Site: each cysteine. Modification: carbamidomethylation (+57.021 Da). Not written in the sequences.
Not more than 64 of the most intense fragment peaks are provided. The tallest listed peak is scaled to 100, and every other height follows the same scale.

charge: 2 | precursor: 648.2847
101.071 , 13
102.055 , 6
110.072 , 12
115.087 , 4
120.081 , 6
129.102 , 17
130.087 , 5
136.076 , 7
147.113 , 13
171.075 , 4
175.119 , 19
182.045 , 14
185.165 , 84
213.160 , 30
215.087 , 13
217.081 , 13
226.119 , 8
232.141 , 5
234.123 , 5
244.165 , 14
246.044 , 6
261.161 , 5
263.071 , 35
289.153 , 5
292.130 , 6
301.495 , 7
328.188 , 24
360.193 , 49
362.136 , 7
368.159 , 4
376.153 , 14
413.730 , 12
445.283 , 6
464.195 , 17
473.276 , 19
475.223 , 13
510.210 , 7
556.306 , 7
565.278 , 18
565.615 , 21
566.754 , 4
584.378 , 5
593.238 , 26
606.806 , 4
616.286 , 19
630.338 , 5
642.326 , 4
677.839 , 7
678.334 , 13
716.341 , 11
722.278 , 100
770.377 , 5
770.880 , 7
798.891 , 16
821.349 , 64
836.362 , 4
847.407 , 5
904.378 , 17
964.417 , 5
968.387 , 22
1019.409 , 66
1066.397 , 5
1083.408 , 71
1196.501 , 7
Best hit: VLDM(ox)VEECER (0.99)
PTMs: oxidation on M4 | Formula: C51H86N14O21S2 | Precursor error: +1.2 ppm | Explained intensity: 59% | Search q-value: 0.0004 | Protein: Tuftelin-interacting protein 11 (TFIP11, Q5ZII9) | Taxon: Gallus gallus | Stretches of unproven order: C8-E9
Peak identities:
- 102.06: imm. E
- 175.12: y1
- 185.17: a2
- 213.16: b2
- 263.07: internal-DM(ox)
- 328.19: b3
- 362.14: internal-DM(ox)V
- 376.15: internal-LDM(ox)
- 464.20: y3
- 475.22: b4
- 593.24: y4
- 616.29: precursor-64^2
- 722.28: y5
- 821.35: y6
- 968.39: y7
- 1019.41: y8-64
- 1066.40: y8-17
- 1083.41: y8
- 1196.50: y9

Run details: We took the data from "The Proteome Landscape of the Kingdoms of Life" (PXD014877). The sample: organism: Gallus gallus; fraction: high-pH fraction 7. The sample was digested using trypsin. MS/MS on Q Exactive, fragmentation by HCD.